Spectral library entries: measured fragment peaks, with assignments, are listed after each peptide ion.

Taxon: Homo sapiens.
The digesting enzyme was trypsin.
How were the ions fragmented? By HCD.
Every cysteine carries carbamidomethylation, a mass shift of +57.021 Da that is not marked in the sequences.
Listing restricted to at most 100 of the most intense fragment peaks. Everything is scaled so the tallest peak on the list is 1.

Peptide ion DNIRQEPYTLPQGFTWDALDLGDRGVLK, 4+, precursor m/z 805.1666
101.072(0.088) [Q immonium] 102.056(0.074) [E immonium] 110.072(0.095) 115.087(0.230) 120.081(0.337) [F immonium] 129.103(0.246) [y1-H2O] 130.087(0.156) [y1-NH3] 136.076(0.314) [Y immonium]
143.118(0.090) [int. LG-CO] 147.113(0.236) [y1] 157.133(0.070) 159.092(0.116) [W immonium] 167.020(0.068) 169.134(0.163) 171.113(0.105) [int. LG] 187.144(0.183) [int. TL-CO]
197.129(0.087) [int. TL-H2O] 198.125(0.096) [int. PQ-CO] 201.123(0.115) 212.104(0.083) 215.139(0.148) [int. TL] 216.098(0.105) 226.119(0.420) [int. PQ] 230.078(0.188) [b2]
233.128(0.133) [int. PY-CO] 244.166(0.063) 259.093(0.094) 260.197(0.122) [y2] 261.124(0.065) [int. PY] 283.141(0.166) [int. PQG] 344.161(0.317) [int. PYT-H2O] 362.172(0.083) [int. PYT]
402.212(0.103) 427.213(0.103) [b7++] 429.264(0.098) [y8++] 430.207(0.064) [int. PQGF] 499.264(0.069) [b4] 536.270(0.069) 542.213(0.067) 542.712(0.067)
550.263(0.249) [b9-H2O++] 559.269(0.257) [b9++] 572.389(0.098) [y5] 579.337(0.073) 592.808(0.110) 606.803(0.131) [b10-H2O++] 627.314(0.071) [b5] 641.333(0.064)
657.674(0.123) 658.005(0.175) 663.347(0.505) [y18+++] 663.681(0.732) [y18+++ 13C] 728.369(0.077) [b12++] 729.386(0.078) [y13++] 744.445(0.105) [y7] 756.366(0.464) [b6]
779.914(0.085) [y14++] 780.404(0.080) 795.406(0.064) 829.941(0.066) 830.955(0.110) 832.357(0.090) 834.405(0.074) 853.449(0.114) [y15++]
857.531(0.205) [y8] 874.407(0.074) 881.960(0.344) [y16++] 882.464(0.460) [y16++ 13C] 912.452(0.066) 921.967(0.093) 922.455(0.073) 923.947(0.078)
930.482(0.105) 937.474(0.085) [y17-NH3++] 937.982(0.131) [y17-NH3++ 13C] 946.496(0.153) 947.483(0.065) 951.453(0.070) 952.473(0.069) 960.460(0.067)
972.555(0.123) [y9] 976.996(0.074) 977.490(0.147) 985.506(0.070) [y18-H2O++] 986.009(0.132) [y18-NH3++] 994.518(1.000) [y18++] 1016.479(0.143) [b8] 1017.468(0.073)
1051.551(0.090) 1073.501(0.077) 1083.410(0.231) 1089.522(0.086) 1099.526(0.318) [b9-H2O] 1117.527(0.186) [b9] 1131.515(0.067) 1132.526(0.074)
1156.682(0.120) [y11] 1157.661(0.086) 1202.605(0.120) 1230.618(0.259) [b10]
Match confidence: very strong, 99%